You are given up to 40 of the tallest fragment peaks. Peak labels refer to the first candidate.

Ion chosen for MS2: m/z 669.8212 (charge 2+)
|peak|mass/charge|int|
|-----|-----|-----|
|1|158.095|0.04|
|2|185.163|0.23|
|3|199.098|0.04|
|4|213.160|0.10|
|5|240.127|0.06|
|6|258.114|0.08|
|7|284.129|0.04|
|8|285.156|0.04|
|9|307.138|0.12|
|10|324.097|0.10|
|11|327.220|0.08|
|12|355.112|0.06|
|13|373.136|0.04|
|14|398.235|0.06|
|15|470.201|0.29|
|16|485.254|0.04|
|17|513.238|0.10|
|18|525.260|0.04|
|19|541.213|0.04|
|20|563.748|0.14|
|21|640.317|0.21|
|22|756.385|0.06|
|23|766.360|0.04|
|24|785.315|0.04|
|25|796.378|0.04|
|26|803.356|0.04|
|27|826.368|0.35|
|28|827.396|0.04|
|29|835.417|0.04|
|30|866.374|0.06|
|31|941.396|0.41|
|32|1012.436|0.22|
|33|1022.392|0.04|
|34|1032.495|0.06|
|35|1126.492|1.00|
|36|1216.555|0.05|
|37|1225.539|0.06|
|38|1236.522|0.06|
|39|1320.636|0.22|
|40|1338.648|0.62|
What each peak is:
| m/z | ion |
|---|---|
| 185.163 | a2 |
| 213.160 | b2 |
| 285.156 | VNA internal |
| 307.138 | y2 |
| 324.097 | YC(+57.02) internal |
| 373.136 | ADGE internal |
| 398.235 | b4 |
| 470.201 | y3 |
| 563.748 | y10++ |
| 640.317 | y5 |
| 826.368 | y7 |
| 941.396 | y8 |
| 1012.436 | y9 |
| 1032.495 | b10 |
| 1126.492 | y10 |
| 1225.539 | y11 |
Sequence: LVNADGEAVYC(+57.02)K
ID confidence: 99%
Precursor mass error: -0.5 ppm
Matched intensity: 64%
Cleavages seen: 8 of 11
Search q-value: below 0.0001
From protein: Catalase (Cat, P24270)
Protein positions: 222-233
Species: Mus musculus
Order not shown by the fragments: G6-E7, A8-V9, C11-K12

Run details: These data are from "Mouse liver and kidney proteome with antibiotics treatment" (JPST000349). This one is from Mus musculus. The protease here was trypsin. Data acquired on TripleTOF 5600.